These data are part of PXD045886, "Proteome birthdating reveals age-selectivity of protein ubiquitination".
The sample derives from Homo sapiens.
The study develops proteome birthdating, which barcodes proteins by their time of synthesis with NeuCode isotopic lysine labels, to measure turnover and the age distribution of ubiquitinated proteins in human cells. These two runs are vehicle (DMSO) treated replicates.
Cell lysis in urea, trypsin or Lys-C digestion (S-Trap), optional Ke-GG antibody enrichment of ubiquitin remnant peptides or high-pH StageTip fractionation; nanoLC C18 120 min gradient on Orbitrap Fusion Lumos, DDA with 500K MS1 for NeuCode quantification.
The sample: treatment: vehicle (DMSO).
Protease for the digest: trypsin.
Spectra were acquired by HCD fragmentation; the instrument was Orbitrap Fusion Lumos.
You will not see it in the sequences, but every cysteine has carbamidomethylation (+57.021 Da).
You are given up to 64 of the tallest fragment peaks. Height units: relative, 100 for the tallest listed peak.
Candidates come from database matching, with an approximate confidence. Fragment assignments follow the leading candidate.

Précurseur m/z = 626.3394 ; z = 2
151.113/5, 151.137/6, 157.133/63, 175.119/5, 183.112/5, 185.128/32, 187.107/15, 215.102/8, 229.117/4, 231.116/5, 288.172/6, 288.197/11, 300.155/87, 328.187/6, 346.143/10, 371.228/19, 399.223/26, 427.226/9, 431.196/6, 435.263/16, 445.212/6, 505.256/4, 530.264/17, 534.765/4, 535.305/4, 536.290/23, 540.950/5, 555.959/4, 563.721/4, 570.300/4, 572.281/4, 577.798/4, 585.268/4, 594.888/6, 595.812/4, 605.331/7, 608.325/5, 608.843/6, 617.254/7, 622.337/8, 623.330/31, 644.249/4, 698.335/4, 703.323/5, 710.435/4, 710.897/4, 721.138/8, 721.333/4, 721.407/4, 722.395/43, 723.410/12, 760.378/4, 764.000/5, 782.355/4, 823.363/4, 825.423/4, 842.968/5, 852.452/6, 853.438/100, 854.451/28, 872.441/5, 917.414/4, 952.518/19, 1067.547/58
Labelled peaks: 151.137 is y1+, 288.197 is y2+, 435.263 is y3+, 427.226 is y7++, 952.518 is y8+, 1067.547 is y9+, 185.128 is b2+, 300.155 is b3+, 399.223 is b4+, 530.264 is b5+, 605.331 is y5-H2O+, 157.133 is a2+, 371.228 is a4+, 187.107 is internal VS, 215.102 is internal DV, 229.117 is internal LD, 231.116 is internal VM, 328.187 is internal LDV, 346.143 is internal DVM, 445.212 is internal DVMV
Suggested sequence: ALDVMVSTFHK[Label:2H(4)] (99%)
Calculated monoisotopic mass: 1250.6631 Da | Mass error: +0.9 ppm | Share of listed intensity explained: 50% | Backbone bonds with an ion: 7 of 10 | Protein: Protein S100-A4 (S100A4, P26447) | Residues: 8-18 | Measured neutral mass: 1250.664 Da